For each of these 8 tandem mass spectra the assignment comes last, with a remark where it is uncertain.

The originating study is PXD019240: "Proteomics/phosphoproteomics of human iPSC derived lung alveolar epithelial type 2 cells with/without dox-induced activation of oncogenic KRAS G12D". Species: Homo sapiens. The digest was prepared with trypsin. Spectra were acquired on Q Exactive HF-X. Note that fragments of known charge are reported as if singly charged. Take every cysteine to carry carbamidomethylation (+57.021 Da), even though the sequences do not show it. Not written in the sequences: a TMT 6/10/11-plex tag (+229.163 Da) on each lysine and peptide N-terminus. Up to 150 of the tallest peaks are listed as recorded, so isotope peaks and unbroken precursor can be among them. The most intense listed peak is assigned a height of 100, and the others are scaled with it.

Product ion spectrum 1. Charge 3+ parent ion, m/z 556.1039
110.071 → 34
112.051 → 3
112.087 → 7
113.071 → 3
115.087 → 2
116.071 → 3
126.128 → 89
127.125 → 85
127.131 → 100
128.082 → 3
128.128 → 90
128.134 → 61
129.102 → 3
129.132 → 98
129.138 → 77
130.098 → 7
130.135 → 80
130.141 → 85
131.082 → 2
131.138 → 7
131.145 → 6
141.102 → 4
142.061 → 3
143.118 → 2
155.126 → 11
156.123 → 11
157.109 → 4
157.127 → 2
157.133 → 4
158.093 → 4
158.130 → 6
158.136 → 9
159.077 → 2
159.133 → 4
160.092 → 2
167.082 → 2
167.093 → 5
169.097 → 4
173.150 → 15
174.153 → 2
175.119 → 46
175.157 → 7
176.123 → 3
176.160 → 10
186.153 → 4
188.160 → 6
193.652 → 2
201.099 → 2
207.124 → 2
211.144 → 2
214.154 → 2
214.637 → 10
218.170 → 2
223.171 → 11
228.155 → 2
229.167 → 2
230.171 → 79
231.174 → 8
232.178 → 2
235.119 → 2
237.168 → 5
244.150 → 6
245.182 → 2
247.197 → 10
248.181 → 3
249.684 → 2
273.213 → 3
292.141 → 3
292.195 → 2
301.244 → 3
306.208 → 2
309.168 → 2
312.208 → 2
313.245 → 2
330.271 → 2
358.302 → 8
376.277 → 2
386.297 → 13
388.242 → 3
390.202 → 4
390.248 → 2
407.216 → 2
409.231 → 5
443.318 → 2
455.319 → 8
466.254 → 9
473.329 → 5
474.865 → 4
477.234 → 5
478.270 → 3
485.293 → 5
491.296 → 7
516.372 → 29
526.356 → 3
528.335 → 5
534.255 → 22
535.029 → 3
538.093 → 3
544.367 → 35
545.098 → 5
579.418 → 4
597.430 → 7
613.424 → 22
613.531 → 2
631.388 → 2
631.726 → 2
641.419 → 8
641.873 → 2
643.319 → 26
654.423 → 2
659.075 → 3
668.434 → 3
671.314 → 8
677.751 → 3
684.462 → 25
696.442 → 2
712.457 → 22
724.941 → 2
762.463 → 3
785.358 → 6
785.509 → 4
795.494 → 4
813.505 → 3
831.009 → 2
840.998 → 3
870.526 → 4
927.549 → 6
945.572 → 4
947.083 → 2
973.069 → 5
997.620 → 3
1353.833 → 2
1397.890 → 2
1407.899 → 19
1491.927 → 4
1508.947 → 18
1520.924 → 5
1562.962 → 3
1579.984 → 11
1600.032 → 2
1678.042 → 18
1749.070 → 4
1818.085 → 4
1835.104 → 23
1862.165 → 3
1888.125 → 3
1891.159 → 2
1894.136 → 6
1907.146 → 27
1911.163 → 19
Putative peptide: no peptide assigned

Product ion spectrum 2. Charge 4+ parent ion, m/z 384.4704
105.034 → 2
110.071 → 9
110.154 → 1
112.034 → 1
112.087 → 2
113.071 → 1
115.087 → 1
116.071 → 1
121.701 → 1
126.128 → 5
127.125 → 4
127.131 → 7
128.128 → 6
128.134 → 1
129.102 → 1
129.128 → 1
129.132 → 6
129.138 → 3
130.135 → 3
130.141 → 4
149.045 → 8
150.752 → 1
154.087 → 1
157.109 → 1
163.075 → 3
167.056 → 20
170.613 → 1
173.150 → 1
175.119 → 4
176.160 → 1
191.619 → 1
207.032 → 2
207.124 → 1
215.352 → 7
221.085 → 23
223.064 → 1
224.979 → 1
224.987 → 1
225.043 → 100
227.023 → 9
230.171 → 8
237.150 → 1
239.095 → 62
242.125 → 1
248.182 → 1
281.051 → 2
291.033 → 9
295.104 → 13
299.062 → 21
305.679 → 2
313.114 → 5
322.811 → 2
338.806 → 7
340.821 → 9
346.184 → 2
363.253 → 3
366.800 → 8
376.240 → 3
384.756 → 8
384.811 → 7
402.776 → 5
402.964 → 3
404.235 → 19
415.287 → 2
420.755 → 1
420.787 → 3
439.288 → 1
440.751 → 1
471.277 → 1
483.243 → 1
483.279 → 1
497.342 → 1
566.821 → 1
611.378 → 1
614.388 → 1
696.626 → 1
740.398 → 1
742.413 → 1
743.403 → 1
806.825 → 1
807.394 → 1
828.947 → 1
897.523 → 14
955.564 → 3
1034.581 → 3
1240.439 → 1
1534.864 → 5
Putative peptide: SSPHGKHGNR
Reliability: 0.90
Assigned peaks: y1 = 175.119, y3 = 346.184, y4 = 483.243, y4^2 = 242.125, y5^2 = 420.755, y6 = 897.523, y7 = 1034.581, b2 = 404.235, y1-H2O = 157.109, y6-NH3^2 = 440.751, b3-H2O = 483.279, a2 = 376.240, precursor = 1534.864, immonium H = 110.071, immonium R-NH3 = 112.087, intact tag = 230.171, reporter ion = 126.128, reporter ion = 127.125, reporter ion = 127.131, reporter ion = 128.128, reporter ion = 128.134, reporter ion = 129.128, reporter ion = 129.132, reporter ion = 129.138, reporter ion = 130.135, reporter ion = 130.141

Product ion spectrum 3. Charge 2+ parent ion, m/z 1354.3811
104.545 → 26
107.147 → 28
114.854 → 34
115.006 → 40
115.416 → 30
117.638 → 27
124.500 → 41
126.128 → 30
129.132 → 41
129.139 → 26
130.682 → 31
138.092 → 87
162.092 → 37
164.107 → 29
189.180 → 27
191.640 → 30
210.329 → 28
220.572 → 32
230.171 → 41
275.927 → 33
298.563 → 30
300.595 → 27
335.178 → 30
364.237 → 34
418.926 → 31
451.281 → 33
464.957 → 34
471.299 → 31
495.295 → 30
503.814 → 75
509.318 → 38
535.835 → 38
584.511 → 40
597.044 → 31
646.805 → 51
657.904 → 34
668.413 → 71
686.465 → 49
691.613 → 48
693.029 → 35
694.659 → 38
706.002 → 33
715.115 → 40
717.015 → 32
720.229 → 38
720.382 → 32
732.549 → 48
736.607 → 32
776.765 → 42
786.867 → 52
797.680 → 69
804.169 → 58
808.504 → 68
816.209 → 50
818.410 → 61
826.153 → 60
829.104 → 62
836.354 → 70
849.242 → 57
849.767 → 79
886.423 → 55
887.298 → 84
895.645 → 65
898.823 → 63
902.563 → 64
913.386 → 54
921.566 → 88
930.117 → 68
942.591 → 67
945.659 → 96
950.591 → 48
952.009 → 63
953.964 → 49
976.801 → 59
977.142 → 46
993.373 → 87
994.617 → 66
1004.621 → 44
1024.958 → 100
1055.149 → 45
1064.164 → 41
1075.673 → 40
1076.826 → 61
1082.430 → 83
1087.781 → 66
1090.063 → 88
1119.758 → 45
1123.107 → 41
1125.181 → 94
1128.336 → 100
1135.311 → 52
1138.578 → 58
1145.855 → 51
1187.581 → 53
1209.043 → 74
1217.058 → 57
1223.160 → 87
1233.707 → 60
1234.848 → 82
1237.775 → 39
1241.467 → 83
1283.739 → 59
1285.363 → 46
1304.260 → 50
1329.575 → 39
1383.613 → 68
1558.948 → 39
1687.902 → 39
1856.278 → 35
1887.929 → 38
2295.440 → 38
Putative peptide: ILPDVNLGKIIKSVPGK
Reliability: 0.35
Alternatives: none of these - 0.65
Assigned peaks: b4 = 668.413, b7 = 994.617, intact tag = 230.171, reporter ion = 126.128, reporter ion = 129.132, reporter ion = 129.139

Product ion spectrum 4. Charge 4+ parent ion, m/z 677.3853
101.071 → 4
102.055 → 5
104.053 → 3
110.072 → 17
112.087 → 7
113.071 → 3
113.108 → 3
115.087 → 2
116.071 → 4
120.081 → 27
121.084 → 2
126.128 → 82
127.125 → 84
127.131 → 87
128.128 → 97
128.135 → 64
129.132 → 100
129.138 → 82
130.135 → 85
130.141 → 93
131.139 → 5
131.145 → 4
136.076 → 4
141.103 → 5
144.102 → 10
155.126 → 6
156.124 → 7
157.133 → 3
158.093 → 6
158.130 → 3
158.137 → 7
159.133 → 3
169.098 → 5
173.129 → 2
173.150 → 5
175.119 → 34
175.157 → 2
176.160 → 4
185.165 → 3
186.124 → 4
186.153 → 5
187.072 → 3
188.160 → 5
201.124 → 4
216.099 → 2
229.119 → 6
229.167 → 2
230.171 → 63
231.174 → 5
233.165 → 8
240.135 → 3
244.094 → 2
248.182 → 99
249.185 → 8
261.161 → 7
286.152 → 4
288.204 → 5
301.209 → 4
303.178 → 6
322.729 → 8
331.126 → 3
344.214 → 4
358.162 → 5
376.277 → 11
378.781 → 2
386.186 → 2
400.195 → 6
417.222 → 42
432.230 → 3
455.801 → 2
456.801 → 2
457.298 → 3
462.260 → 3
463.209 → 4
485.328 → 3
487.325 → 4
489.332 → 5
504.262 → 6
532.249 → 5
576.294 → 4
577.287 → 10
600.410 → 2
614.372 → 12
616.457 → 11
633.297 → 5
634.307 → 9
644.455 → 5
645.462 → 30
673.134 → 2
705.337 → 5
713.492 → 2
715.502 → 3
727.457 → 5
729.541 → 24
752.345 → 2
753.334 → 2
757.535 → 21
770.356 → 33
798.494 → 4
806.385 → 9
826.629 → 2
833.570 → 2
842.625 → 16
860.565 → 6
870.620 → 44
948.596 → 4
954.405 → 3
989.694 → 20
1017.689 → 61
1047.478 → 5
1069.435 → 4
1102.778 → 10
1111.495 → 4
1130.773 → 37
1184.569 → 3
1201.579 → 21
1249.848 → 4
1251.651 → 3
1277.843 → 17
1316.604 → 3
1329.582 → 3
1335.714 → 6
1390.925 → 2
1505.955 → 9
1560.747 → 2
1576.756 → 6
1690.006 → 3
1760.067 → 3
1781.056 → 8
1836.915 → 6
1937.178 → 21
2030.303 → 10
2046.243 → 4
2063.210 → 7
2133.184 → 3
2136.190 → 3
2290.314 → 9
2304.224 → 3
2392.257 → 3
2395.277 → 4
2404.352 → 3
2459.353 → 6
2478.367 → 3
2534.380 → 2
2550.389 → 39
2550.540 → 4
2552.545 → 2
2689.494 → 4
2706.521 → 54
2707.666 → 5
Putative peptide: no reliable match

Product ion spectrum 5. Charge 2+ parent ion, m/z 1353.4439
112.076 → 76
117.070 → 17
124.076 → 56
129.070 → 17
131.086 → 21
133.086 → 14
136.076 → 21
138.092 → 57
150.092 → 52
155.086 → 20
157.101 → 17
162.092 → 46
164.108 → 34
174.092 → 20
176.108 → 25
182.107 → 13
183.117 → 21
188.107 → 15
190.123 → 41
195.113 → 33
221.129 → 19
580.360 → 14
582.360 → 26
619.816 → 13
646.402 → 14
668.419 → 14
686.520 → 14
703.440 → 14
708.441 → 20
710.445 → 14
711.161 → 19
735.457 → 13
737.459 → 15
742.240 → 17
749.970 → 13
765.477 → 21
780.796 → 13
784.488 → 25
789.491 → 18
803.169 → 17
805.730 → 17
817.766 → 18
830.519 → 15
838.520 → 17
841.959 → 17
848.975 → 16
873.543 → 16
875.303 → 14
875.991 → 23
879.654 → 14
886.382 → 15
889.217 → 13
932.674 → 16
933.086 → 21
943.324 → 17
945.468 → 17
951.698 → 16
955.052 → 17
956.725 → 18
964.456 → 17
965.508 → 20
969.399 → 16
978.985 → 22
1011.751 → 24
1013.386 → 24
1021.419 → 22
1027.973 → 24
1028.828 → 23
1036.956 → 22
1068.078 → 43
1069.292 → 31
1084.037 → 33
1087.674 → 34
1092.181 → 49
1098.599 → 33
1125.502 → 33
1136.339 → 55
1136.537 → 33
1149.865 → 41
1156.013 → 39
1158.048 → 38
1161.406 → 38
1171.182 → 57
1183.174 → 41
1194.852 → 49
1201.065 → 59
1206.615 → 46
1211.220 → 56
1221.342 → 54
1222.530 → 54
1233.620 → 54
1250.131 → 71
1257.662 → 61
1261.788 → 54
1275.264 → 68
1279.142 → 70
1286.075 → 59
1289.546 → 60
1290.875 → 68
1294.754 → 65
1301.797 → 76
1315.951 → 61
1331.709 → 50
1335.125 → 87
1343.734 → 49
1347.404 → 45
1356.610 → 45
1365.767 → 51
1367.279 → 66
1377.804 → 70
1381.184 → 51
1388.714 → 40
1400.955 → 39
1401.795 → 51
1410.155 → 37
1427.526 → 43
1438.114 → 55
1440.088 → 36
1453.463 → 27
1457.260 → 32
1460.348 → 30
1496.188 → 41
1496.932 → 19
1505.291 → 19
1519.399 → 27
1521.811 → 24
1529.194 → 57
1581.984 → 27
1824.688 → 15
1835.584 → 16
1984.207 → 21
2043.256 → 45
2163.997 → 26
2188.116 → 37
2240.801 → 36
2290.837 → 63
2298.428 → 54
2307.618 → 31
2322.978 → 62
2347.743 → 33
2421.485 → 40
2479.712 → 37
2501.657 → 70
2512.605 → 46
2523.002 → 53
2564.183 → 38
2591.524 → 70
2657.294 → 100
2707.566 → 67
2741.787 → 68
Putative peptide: no reliable match

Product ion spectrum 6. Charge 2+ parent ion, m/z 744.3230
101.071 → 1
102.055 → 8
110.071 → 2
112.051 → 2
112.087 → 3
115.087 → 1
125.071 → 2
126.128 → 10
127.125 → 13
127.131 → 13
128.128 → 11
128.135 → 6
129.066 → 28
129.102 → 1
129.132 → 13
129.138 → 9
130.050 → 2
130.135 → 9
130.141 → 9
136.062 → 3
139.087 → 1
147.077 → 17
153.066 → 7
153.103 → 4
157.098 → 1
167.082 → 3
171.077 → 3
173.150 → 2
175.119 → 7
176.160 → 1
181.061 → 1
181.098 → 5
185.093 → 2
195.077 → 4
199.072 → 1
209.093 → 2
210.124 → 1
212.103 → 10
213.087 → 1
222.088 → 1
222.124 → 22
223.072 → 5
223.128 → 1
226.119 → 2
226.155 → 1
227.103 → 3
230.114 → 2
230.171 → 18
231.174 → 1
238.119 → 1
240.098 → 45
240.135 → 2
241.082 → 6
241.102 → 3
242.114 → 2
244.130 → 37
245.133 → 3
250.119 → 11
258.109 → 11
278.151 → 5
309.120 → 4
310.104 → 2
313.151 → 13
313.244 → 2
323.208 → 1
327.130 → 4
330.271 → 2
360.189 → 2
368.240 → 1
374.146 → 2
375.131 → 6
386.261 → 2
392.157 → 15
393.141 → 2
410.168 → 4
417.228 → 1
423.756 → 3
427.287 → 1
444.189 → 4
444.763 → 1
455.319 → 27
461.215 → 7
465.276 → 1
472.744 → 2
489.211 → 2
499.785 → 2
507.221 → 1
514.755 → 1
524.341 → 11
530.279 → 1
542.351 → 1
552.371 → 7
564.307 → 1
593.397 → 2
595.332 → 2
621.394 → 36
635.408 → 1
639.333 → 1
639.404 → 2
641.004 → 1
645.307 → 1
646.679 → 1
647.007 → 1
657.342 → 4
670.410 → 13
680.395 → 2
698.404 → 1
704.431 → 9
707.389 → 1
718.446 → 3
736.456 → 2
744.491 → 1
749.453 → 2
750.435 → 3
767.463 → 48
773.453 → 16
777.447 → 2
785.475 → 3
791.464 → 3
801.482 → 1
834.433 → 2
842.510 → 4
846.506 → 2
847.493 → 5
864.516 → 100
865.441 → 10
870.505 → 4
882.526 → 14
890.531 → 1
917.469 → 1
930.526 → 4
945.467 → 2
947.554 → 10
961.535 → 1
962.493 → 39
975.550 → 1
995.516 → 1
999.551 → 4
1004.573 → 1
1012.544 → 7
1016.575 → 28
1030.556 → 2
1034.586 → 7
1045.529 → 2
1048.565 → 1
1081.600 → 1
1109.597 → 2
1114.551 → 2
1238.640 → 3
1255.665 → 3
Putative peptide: no confident match

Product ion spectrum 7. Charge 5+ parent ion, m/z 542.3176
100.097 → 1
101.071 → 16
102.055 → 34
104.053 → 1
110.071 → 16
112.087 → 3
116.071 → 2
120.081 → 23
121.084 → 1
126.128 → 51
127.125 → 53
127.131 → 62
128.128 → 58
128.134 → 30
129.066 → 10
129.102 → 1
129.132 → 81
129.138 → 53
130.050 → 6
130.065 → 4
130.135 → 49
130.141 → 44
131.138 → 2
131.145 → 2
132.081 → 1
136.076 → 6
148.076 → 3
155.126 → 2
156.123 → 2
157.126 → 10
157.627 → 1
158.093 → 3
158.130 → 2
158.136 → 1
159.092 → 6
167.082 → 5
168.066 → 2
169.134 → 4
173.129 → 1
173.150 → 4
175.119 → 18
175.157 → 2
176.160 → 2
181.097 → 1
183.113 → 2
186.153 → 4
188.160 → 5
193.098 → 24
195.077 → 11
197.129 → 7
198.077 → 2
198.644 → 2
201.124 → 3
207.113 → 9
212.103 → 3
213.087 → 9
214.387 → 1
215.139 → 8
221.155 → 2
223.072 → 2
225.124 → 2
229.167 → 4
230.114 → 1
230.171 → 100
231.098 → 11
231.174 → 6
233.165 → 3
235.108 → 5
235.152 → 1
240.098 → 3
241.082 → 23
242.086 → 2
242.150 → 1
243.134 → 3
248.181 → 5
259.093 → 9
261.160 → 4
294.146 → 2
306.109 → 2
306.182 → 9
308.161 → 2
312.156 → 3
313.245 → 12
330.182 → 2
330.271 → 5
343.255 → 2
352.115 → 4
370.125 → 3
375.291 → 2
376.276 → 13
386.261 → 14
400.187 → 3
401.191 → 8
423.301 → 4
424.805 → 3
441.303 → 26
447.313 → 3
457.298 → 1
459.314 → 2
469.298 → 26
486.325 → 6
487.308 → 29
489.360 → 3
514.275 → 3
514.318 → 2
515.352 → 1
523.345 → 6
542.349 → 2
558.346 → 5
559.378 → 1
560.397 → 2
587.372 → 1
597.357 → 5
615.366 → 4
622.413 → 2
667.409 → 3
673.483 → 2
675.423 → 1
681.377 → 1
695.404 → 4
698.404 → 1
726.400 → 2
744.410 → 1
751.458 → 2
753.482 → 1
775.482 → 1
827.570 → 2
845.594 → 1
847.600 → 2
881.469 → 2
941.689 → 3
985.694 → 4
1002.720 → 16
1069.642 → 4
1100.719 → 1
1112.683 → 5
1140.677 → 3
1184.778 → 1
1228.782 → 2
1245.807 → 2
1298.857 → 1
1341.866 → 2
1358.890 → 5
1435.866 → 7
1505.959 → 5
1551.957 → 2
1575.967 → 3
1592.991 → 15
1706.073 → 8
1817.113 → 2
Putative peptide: none found

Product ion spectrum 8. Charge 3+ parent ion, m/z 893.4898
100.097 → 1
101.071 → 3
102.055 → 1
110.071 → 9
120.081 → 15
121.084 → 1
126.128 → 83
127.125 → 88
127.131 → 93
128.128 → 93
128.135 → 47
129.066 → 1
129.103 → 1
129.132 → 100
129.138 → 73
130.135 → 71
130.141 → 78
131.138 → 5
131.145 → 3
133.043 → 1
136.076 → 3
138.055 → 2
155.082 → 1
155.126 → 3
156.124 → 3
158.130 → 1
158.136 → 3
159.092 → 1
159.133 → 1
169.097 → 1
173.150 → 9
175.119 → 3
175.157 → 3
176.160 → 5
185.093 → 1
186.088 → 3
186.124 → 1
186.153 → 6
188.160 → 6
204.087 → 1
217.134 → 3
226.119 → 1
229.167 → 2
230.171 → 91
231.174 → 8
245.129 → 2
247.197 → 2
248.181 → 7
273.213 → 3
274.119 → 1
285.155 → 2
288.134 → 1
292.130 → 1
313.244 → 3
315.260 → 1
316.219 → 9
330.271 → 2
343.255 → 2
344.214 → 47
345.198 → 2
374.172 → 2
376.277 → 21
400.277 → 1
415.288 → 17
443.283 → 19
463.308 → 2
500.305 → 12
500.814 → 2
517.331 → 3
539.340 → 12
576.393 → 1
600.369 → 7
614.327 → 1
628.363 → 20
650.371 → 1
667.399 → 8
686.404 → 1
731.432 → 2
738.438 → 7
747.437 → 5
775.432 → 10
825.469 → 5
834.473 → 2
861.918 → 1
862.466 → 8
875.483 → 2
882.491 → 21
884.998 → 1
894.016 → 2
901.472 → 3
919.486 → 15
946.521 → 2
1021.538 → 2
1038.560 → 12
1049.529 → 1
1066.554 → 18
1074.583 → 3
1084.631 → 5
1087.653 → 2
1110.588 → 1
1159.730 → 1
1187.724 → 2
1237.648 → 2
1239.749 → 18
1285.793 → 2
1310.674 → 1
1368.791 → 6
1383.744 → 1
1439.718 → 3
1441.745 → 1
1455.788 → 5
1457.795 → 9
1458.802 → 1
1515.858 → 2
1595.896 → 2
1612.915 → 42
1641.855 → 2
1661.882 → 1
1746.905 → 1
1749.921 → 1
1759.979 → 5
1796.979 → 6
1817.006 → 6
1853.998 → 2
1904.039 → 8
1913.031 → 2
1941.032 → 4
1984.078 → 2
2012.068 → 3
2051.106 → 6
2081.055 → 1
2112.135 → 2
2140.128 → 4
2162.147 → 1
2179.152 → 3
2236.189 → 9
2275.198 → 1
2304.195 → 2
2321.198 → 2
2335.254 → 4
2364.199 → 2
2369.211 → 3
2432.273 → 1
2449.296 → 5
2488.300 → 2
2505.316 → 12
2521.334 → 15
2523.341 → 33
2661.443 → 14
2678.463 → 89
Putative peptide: unidentified